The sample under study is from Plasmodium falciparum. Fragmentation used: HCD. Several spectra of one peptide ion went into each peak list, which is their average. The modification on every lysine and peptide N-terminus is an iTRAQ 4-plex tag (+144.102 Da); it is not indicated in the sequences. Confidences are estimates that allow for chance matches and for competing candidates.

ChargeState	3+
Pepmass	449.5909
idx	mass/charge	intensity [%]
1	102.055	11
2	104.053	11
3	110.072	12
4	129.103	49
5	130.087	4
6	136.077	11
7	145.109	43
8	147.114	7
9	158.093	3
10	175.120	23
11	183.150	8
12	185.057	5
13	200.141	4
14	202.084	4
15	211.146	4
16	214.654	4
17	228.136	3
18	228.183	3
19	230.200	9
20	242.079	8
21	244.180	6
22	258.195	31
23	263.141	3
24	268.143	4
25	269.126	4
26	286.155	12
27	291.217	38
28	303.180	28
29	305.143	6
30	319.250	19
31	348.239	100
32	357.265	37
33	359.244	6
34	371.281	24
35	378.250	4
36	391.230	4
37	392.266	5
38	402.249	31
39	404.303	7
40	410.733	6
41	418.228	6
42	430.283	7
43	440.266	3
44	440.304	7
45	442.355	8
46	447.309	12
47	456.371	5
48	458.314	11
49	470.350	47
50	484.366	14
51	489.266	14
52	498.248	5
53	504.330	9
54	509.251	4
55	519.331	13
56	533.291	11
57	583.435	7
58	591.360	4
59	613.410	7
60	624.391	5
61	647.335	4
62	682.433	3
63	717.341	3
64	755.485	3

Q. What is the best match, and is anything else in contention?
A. {"ILLESNMVQR": "99%"}

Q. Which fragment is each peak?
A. 102.055 [immonium E] | 104.053 [immonium M] | 145.109 [tag ion] | 158.093 [y1-NH3] | 175.120 [y1] | 230.200 [a1] | 258.195 [b1] | 286.155 [y2-NH3] | 303.180 [y2] | 371.281 [b2] | 402.249 [y3] | 456.371 [a3] | 484.366 [b3] | 533.291 [y4] | 613.410 [b4] | 647.335 [y5] | 682.433 [b5-H2O] | 717.341 [y6-NH3]